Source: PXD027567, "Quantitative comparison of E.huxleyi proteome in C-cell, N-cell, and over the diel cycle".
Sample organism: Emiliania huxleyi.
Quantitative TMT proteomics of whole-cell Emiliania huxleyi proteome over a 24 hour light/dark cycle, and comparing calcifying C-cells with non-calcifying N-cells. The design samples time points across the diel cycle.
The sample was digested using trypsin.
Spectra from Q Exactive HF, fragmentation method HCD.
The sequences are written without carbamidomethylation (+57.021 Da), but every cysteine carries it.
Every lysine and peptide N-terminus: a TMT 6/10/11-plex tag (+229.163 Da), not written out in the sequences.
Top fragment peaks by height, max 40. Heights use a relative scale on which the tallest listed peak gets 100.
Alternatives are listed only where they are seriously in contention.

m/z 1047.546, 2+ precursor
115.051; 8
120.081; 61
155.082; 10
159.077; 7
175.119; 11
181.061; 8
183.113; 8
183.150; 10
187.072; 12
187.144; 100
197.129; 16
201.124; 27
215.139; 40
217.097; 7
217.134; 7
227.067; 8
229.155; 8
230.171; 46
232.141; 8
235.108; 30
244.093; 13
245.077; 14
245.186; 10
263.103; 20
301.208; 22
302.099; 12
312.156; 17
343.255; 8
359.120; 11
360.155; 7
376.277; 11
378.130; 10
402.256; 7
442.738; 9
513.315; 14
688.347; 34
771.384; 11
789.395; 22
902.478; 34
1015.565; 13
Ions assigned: y2 245.186, b1 301.208, b2 402.256, b5 688.347, b6 789.395, b7 902.478, b8 1015.565, b6-H2O 771.384, int. GGE 244.093, int. GED 302.099, int. GGED 359.120, int. DFD 378.130, imm(F) 120.081, tag ion 230.171
Possible identities:
1. ATNGDTLLGGEDFDITLL | highly likely
Modifications: only the fixed ones
Elemental formula: C89[13C]4H149N20[15N]O33
Calculated mass: 2093.0731 Da
Matched intensity: 42%
Cleavages seen: 7 of 17
Species: Emiliania huxleyi
Precursor neutral mass: 2093.077 Da
Cleavage: one end was not made by the enzyme
Order not fixed by the main ion series: N3-D5, G9-T16